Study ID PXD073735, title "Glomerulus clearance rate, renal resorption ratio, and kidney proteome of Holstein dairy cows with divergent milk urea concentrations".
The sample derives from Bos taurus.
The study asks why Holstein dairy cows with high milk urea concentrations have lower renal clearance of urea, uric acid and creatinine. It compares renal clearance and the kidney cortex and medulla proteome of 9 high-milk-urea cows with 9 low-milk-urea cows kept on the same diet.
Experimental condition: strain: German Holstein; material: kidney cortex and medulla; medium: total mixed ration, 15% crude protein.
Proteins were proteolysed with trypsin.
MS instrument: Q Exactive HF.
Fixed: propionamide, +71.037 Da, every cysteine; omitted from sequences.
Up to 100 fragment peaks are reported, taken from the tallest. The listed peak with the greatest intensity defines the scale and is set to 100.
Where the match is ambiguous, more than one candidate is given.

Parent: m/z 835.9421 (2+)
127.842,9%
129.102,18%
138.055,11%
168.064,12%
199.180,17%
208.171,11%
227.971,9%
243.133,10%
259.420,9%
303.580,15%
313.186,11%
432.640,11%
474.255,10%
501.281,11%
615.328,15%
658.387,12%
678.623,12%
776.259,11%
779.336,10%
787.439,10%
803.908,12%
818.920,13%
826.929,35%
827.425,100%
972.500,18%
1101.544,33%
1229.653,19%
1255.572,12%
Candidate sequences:
#1 QALEKENAELAGELR (confidence 90%)
Modified residues: none
Formula: C70H119N21O26
Theoretical neutral mass: 1669.8635 Da
Mass error: +3.7 ppm
Explained intensity: 55%
Cleavages seen: 6 of 14
Source protein: Myosin-11 (MYH11, A0A3Q1LWN6)
Organism: Bos taurus
Stretches of unproven order: Q1-L3, N7-A8, L10-R15
Peak identities:
658.39,y6
787.44,y7 +E
972.50,y9 +NA
1101.54,y10 +E
1229.65,y11 +K
615.33,y11(2+)
313.19,b3 +QAL
826.93,precursor-18(2+)
827.43,precursor-17(2+)
243.13,int. LE